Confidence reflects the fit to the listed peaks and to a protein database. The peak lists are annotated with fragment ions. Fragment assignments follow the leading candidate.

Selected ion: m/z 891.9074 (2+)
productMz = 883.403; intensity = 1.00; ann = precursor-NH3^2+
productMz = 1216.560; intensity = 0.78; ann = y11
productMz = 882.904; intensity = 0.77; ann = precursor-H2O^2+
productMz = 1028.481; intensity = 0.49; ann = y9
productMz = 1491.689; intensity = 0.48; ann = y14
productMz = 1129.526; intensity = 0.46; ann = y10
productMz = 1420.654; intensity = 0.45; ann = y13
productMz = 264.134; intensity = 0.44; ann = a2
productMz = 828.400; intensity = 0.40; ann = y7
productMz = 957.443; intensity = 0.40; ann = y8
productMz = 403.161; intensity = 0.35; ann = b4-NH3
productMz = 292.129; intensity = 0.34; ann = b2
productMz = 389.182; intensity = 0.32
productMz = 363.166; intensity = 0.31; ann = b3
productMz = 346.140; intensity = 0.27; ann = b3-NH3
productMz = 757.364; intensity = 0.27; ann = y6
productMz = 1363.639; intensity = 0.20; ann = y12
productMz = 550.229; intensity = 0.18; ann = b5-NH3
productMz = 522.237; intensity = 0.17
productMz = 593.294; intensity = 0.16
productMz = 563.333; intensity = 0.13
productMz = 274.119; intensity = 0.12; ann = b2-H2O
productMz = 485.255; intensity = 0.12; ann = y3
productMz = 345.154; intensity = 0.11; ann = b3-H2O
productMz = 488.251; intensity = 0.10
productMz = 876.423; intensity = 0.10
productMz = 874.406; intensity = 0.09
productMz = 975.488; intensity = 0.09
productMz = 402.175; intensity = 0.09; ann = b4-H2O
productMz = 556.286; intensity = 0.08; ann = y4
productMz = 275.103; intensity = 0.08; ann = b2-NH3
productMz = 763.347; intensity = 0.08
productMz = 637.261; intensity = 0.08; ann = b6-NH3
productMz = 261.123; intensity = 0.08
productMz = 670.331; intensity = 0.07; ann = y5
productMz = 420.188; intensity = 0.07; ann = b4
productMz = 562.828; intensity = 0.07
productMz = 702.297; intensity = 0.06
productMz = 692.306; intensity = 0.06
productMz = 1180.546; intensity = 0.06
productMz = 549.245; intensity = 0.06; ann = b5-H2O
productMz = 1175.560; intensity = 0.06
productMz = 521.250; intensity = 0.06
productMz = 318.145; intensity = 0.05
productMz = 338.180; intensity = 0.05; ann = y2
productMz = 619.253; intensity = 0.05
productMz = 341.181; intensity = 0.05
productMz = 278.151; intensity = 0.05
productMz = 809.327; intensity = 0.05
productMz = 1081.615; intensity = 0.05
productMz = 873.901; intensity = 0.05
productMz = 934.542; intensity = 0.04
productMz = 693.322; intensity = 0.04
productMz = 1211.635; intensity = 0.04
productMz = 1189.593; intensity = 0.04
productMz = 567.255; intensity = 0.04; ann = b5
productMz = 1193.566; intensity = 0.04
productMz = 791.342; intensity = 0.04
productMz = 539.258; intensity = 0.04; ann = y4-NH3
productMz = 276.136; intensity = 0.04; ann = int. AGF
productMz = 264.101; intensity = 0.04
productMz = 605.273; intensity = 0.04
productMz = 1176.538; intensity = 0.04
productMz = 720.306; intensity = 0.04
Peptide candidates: {"QYAGFSTAEASNAFYR": 0.99}
Formula: C80H111N21O26 | Calculated monoisotopic mass: 1781.8009 Da | Precursor error: -0.4 ppm | Bond coverage: 13 of 15 | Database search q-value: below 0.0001 | Protein's organism: Myxococcus xanthus | Observed mass: 1781.800 Da

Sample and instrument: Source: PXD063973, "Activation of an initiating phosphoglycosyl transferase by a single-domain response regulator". Species: Myxococcus xanthus DK 1622. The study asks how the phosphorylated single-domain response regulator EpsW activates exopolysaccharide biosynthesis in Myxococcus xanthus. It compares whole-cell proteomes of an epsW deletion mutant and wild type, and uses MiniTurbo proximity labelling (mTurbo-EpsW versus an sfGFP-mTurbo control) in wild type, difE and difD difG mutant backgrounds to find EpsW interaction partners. The sample: strain: DK1622 background; material: cells. Cleaved with trypsin. Spectra from Orbitrap Exploris 480, fragmentation method HCD.